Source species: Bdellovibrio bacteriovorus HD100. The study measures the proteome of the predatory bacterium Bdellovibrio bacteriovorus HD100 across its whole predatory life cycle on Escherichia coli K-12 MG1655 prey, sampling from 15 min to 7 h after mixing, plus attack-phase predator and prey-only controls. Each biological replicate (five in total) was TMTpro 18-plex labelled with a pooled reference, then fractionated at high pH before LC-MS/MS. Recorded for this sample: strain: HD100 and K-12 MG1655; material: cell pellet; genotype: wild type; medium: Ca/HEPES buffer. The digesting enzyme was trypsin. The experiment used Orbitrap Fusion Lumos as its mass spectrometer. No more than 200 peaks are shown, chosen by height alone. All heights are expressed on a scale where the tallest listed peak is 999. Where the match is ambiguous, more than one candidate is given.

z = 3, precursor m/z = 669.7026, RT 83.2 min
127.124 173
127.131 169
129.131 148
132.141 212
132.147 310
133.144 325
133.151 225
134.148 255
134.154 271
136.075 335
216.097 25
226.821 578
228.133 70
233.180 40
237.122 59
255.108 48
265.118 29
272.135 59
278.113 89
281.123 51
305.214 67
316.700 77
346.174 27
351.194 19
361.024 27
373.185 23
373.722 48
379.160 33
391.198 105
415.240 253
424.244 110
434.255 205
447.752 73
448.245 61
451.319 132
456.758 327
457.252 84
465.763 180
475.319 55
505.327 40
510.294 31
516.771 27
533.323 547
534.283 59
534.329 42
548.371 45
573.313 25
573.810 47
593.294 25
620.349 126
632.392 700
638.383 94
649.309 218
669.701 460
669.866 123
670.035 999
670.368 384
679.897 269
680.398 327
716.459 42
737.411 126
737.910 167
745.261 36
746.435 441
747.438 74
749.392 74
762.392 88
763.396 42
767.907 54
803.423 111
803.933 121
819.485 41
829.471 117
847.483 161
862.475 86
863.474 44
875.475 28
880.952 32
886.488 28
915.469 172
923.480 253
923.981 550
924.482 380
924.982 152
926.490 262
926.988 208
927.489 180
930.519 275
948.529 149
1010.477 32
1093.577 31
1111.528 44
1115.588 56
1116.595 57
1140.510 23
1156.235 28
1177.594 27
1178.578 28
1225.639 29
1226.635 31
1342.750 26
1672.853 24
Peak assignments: {"620.349": "y5", "749.392": "y6", "862.475": "y7", "679.897": "y11++", "737.411": "y12++", "534.283": "b2", "649.309": "b3", "762.392": "b4", "875.475": "b5", "573.313": "b7++", "767.907": "b10++", "803.423": "b11++", "272.135": "y2-NH3", "1115.588": "y9-NH3", "847.483": "a5", "669.701": "precursor+++", "305.214": "tag ion", "127.124": "tag reporter", "127.131": "tag reporter", "129.131": "tag reporter", "132.141": "tag reporter", "132.147": "tag reporter", "133.144": "tag reporter", "133.151": "tag reporter", "134.148": "tag reporter", "134.154": "tag reporter", "670.035": "precursor+++ 13C", "670.368": "precursor+++ 13C2", "680.398": "y11++ 13C", "737.910": "y12++ 13C", "763.396": "b4 13C", "863.474": "y7 13C", "1116.595": "y9-NH3 13C"}
Matches:
1) [TMTpro]-NDDLLNRLEFAINR - highly likely, 90%
Modifications: a TMTpro tag on the N-terminus
Formula: C81[13C]7H144N24[15N]2O27
Error: -0.5 ppm
Matched intensity: 41%
Backbone bonds with an ion: 9 of 13
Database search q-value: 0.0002
Protein match: Exodeoxyribonuclease 7 large subunit (xseA, Q6MR97)
Location: 342-355
Order taken from the database: N1-D2, N6-R7, I12-R14